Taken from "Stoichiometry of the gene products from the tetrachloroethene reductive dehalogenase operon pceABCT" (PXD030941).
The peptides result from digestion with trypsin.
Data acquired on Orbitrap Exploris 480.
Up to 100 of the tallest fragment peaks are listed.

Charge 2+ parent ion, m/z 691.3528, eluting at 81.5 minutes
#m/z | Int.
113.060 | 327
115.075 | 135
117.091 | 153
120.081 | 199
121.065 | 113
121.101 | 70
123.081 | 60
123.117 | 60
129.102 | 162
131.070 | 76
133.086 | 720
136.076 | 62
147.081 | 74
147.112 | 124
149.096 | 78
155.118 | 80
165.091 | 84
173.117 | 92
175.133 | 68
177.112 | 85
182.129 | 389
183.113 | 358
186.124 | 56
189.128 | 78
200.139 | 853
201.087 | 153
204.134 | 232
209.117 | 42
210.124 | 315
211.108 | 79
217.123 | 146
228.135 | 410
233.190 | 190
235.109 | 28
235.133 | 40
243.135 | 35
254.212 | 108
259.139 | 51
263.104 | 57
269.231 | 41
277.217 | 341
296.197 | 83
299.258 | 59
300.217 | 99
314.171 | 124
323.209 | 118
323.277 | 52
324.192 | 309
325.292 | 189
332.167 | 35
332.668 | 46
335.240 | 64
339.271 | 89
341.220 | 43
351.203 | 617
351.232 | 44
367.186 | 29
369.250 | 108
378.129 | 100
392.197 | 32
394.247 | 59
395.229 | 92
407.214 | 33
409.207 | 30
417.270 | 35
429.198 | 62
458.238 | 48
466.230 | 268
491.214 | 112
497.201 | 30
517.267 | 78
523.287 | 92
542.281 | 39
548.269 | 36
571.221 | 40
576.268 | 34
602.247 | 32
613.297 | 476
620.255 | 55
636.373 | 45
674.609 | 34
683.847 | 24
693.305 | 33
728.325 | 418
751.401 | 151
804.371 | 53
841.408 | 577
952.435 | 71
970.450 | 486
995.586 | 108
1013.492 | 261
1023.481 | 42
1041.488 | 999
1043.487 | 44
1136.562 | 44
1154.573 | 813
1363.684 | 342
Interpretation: QVIAELDFDFGK - confident, 99%
Modifications: none
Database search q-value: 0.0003
Order taken from the database: Q1-V2
Fragment annotation:
147.11,y1 +K
204.13,y2 +G
351.20,y3 +F
466.23,y4 +D
613.30,y5 +F
728.33,y6 +D
841.41,y7 +L
970.45,y8 +E
1041.49,y9 +A
1154.57,y10 +I
228.14,b2 +QV
341.22,b3 +I
129.10,y1-H2O
186.12,y2-H2O
952.44,y8-H2O
1023.48,y9-H2O
1136.56,y10-H2O
210.12,b2-H2O
211.11,b2-NH3
323.21,b3-H2O
324.19,b3-NH3
394.25,b4-H2O
395.23,b4-NH3
523.29,b5-H2O
636.37,b6-H2O
751.40,b7-H2O
1013.49,b9-H2O
200.14,a2
201.09,internal AE
235.11,internal DF-CO
243.14,internal EL
263.10,internal DF
314.17,internal IAE
378.13,internal DFD
429.20,internal AELD
491.21,internal LDFD
120.08,immonium F